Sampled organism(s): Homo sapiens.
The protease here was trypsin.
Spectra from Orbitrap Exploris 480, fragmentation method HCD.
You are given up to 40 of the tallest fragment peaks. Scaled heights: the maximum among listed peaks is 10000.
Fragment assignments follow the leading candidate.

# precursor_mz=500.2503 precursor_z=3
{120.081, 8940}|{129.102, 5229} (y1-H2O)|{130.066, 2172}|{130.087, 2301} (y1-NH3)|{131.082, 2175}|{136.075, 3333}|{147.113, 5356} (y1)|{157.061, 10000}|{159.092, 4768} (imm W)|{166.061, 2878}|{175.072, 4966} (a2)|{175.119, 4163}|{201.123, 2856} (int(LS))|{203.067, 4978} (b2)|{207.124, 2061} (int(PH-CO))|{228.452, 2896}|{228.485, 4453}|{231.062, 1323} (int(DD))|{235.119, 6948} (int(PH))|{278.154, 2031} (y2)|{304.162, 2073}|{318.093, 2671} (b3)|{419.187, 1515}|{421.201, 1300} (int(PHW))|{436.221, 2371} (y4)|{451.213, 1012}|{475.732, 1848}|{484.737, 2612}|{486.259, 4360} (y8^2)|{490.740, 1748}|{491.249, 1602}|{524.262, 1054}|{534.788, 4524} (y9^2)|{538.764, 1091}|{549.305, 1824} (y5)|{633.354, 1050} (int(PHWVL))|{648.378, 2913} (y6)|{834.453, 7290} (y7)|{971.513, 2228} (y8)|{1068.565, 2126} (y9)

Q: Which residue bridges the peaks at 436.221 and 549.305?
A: Gap of 113.084 observed, consistent with residue mass 113.084 for leucine or isoleucine (L/I).

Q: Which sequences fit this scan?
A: SDDLPHWVLSAMK, almost certain, 99%

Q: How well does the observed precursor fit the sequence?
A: Error +0.3 ppm vs. calculated m/z 500.2501.

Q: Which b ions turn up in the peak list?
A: b2 and b3.